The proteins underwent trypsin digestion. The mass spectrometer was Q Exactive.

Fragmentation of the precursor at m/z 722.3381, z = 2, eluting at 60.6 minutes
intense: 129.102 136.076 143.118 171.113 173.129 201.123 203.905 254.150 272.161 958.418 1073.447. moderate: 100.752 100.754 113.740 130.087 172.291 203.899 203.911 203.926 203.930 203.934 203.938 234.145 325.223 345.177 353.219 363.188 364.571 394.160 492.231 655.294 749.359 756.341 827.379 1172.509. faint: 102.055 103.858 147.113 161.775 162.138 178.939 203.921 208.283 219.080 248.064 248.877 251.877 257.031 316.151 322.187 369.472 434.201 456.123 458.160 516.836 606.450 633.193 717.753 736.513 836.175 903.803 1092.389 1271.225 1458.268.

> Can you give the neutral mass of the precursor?
1442.662 Da, found by subtracting 1.00728 from the m/z and multiplying the difference by 2.

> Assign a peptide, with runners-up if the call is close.
GLTVDMATYEESK (confidence 0.99)

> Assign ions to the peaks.
102.06 = immonium E, 129.10 = y(1)-H2O, 130.09 = y(1)-NH3, 136.08 = immonium Y, 143.12 = a(2), 147.11 = y(1), 171.11 = b(2), 173.13 = internal TV-CO, 201.12 = internal TV, 234.15 = y(2), 254.15 = b(3)-H2O, 272.16 = b(3), 316.15 = internal TVD, 345.18 = y(3)-H2O, 353.22 = b(4)-H2O, 363.19 = y(3), 394.16 = internal TYE, 492.23 = y(4), 655.29 = y(5), 756.34 = y(6), 827.38 = y(7), 958.42 = y(8), 1073.45 = y(9), 1172.51 = y(10)